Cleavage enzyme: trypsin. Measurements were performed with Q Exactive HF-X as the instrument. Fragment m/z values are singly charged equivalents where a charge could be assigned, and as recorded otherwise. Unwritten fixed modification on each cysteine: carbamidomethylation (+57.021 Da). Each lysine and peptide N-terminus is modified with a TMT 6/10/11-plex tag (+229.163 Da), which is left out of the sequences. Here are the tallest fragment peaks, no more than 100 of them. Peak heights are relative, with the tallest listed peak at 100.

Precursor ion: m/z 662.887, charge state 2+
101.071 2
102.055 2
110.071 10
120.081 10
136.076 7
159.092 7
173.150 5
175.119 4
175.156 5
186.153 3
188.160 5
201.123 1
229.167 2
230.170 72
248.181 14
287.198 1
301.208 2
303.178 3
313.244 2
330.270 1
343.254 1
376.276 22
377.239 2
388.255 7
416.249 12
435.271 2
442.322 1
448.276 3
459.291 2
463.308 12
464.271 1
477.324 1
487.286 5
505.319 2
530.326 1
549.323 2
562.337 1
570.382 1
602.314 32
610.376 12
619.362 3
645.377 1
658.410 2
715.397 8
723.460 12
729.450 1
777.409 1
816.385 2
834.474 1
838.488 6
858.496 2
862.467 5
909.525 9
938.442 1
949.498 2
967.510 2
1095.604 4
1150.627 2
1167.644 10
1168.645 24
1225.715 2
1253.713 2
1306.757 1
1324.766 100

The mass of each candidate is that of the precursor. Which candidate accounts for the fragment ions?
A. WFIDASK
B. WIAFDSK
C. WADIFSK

Result: C, WADIFSK.

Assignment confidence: 99%
Peaks accounted for: 120.081 (Imm-F) | 159.092 (Imm-W) | 230.170 (intact tag) | 376.276 (y1) | 388.255 (a1) | 416.249 (b1) | 459.291 (a2) | 463.308 (y2) | 487.286 (b2) | 602.314 (b3) | 610.376 (y3) | 715.397 (b4) | 723.460 (y4) | 834.474 (a5) | 838.488 (y5) | 862.467 (b5) | 909.525 (y6) | 949.498 (b6) | 1324.766 (prec)